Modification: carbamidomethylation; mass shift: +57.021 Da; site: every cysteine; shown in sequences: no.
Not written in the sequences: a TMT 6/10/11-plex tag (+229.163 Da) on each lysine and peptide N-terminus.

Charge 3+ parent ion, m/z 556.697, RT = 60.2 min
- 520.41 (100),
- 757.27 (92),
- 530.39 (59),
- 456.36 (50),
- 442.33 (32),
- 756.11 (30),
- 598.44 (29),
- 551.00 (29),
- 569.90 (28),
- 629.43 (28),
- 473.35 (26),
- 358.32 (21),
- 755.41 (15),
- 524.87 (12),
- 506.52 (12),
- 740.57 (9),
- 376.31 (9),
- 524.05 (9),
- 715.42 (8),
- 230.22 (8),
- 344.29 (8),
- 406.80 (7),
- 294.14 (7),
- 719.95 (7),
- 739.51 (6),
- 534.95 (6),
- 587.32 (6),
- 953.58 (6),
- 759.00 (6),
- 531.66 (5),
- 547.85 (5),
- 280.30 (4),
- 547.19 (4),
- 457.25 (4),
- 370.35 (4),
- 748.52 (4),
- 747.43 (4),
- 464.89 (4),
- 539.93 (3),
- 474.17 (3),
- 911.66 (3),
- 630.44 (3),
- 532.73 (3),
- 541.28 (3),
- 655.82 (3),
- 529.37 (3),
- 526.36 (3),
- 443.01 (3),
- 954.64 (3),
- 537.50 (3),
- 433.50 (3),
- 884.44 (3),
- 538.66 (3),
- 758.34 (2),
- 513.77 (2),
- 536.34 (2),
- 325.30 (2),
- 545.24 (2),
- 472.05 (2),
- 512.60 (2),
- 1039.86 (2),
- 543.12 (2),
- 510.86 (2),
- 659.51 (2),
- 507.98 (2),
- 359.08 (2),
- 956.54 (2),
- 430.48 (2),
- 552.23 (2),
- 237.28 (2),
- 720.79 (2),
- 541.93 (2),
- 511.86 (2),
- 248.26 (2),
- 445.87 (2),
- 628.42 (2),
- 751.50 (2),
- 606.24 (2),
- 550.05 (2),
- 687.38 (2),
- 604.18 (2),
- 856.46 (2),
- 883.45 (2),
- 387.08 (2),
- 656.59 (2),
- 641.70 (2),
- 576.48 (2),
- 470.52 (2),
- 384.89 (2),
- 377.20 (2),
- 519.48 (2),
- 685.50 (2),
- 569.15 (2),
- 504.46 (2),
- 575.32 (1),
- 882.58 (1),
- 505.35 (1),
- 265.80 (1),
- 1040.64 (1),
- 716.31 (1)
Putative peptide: KQPVQVGPK
Match probability: 99%
Close rivals: -
PTMs: only the fixed ones; Source protein: Dual adapter for phosphotyrosine and 3-phosphotyrosine and 3-phosphoinositide (PAPYR_9244, A0ABQ8UCJ1); Position in protein: 214-222; Precursor neutral mass: 1667.069 Da; Residues whose order the peaks leave open: K1-Q2
Annotated peaks: [(520.41, "b5 2+"), (530.39, "y3"), (456.36, "b4 2+"), (598.44, "b7 2+"), (551.00, "precursor-H2O 3+"), (569.90, "b6 2+"), (629.43, "y4"), (473.35, "y2"), (358.32, "y1-H2O or b2 2+"), (376.31, "y1"), (715.42, "b2"), (406.80, "b3 2+"), (953.58, "y7"), (474.17, "y2 13C"), (911.66, "b4"), (630.44, "y4 13C"), (954.64, "y7 13C"), (377.20, "y1 13C"), (716.31, "b2 13C")]

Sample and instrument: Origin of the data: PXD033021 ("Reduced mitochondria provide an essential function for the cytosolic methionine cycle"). The sample was prepared from Paratrimastix pyriformis. Cleavage enzyme: trypsin. Data were collected with CID fragmentation on Orbitrap Fusion. Low-resolution MS/MS; allow 0.5 m/z on fragment masses.